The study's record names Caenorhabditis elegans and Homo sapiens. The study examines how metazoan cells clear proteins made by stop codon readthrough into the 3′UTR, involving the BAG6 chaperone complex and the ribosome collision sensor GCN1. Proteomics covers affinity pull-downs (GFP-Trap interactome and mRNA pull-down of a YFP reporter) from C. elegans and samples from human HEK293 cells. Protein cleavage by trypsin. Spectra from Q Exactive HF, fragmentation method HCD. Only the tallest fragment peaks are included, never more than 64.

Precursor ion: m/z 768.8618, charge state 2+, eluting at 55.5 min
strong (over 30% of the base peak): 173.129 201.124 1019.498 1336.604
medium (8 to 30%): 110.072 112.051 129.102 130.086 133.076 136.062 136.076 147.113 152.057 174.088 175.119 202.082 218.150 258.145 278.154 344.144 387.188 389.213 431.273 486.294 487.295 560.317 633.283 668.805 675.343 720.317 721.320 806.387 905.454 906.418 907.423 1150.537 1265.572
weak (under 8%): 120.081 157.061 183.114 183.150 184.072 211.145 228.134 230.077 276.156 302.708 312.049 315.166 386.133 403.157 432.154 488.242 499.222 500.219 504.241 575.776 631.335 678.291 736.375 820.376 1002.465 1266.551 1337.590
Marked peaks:
  147.113 y1 +K
  431.273 y3 +QR
  560.317 y4 +E
  675.343 y5 +D
  806.387 y6 +M
  905.454 y7 +V
  1019.498 y8 +N
  1150.537 y9 +M
  575.776 y9 2+
  1265.572 y10 +D
  633.283 y10 2+
  1336.604 y11 +A
  668.805 y11 2+
  201.124 b2 +TV
  387.188 b4 +AD
  129.102 y1-H2O
  130.086 y1-NH3
  1002.465 y8-NH3
  183.114 b2-H2O
  500.219 b5-H2O
  173.129 a2
  432.154 int(ADMN)
Candidate sequences:
1. TVADMNVMDEQRK (near certain, 99%)
PTMs: none
Formula: C61H105N19O23S2
Monoisotopic mass: 1535.7072 Da
Precursor mass error: +1.2 ppm
Matched intensity: 54%
Cleavages seen: 10 of 12
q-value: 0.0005
Observed mass: 1535.709 Da
Residues whose order the peaks leave open: T1-V2, Q11-R12
Looks chimeric with: NSGSGIISVSEDNQK/2 at m/z 767.87, with b2 202.082, y3 389.213, b5 403.157, y4 504.241, y6 720.317, y8 906.418